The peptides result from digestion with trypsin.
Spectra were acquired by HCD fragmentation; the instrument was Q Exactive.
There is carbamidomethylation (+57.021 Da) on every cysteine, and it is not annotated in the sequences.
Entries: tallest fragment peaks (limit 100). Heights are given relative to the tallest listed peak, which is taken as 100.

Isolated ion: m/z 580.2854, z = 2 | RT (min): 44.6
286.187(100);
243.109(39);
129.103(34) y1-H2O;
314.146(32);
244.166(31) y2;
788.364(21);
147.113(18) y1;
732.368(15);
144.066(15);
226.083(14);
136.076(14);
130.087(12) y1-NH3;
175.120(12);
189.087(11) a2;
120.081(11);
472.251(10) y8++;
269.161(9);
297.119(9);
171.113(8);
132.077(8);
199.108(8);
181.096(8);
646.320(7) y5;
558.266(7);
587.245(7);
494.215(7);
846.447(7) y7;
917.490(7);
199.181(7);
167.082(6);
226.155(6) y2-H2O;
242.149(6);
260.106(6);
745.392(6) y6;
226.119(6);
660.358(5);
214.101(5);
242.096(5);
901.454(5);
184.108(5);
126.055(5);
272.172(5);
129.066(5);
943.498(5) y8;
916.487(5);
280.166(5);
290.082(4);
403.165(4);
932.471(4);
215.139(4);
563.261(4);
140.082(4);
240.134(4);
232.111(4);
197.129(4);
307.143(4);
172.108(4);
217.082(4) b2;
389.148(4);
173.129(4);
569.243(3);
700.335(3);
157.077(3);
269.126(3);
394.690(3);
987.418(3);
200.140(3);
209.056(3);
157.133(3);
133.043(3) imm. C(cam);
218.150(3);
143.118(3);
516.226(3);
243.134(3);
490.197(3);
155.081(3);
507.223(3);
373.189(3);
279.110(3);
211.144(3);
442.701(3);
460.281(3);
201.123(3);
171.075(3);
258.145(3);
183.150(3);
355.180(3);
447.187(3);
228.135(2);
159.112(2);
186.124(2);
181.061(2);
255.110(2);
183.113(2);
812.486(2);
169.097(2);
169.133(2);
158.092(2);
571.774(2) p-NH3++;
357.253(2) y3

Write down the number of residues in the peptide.
Its length is 10 residues.

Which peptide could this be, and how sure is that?
DTPTVCEIPK
Est. probability: 99%

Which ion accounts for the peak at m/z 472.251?
Peak at m/z 472.251, assigned y8++: the last 8 residues (PTVCEIPK), charge 2+.

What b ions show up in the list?
b2.

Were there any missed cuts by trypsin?
Zero.